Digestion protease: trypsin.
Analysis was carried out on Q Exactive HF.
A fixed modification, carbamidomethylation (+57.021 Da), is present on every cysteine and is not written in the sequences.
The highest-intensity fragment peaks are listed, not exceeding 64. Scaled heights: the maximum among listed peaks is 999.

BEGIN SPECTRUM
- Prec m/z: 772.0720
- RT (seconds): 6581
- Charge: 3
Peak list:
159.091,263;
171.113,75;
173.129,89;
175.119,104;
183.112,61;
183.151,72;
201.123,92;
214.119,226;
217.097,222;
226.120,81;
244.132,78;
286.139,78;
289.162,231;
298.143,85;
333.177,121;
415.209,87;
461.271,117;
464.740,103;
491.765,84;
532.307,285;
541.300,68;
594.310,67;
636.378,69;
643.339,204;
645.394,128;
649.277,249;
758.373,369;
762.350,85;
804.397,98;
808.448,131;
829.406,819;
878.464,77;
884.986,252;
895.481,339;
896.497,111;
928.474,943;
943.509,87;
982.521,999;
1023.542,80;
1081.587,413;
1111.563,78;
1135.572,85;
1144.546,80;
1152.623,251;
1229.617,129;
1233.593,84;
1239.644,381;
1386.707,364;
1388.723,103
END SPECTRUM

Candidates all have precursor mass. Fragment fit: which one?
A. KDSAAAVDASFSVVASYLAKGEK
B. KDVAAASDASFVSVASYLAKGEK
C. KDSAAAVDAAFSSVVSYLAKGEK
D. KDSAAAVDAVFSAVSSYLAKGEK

D, peptide KDSAAAVDAVFSAVSSYLAKGEK. Tally of matched b and y ions: 11 for A, 12 for B, 11 for C and 21 for D.

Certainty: very strong
Labelled peaks:
- y3+ +GEK, 333.177
- y4+ +K, 461.271
- y5+ +A, 532.307
- y6+ +L, 645.394
- y7+ +Y, 808.448
- y8+ +S, 895.481
- y9+ +S, 982.521
- y9++, 491.765
- y10+ +V, 1081.587
- y10++, 541.300
- y11+ +A, 1152.623
- y12+ +S, 1239.644
- y13+ +F, 1386.707
- b2+ +KD, 244.132
- b7+, 643.339
- b8+ +D, 758.373
- b9+ +A, 829.406
- b9++, 415.209
- b10+ +V, 928.474
- b10++, 464.740
- b13+ +FSA, 1233.593
- y8-NH3+, 878.464
- b2-H2O+, 226.120
- b12-H2O+, 1144.546
- int(AV), 171.113
- int(AAA), 214.119
- int(AVD), 286.139